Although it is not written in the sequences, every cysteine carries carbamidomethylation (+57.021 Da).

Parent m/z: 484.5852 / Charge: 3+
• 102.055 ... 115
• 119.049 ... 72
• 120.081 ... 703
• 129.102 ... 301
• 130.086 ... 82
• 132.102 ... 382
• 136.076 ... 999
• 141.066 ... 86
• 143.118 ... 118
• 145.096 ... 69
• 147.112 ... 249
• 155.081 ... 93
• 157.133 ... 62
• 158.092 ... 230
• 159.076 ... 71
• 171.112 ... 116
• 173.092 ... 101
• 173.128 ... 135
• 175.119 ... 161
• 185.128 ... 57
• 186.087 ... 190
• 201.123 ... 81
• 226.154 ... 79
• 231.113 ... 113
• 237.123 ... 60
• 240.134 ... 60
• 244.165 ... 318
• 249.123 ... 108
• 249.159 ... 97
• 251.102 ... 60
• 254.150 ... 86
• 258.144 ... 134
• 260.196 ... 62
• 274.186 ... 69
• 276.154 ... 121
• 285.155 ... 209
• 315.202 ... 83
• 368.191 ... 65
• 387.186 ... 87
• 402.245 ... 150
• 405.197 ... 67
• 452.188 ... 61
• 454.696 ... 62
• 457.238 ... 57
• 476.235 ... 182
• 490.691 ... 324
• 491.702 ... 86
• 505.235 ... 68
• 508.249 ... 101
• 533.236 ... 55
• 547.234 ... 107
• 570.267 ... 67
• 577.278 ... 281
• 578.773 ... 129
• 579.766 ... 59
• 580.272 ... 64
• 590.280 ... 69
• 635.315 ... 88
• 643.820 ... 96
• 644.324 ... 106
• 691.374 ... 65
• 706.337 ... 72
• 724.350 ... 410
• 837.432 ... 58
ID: NAVATASIFTAEEK - secure
PTMs: none; Theoretical neutral mass: 1450.7304 Da; Cleavages seen: 10 of 13; Observed mass: 1450.734 Da
Assigned peaks: {"102.055": "immonium E", "120.081": "immonium F", "129.102": "y1-H2O", "130.086": "y1-NH3", "147.112": "y1", "158.092": "a2", "186.087": "b2", "258.144": "y2-H2O", "276.154": "y2", "285.155": "b3", "387.186": "y3-H2O", "405.197": "y3", "457.238": "b5", "476.235": "y4", "577.278": "y5", "706.337": "y6-H2O", "724.350": "y6", "837.432": "y7"}

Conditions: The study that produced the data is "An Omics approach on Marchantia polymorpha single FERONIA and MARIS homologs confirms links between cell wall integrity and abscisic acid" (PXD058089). Sample organism: Marchantia polymorpha. The enzyme used for digestion was trypsin. The fragmentation method was HCD, and the measurements were made on Q Exactive Plus.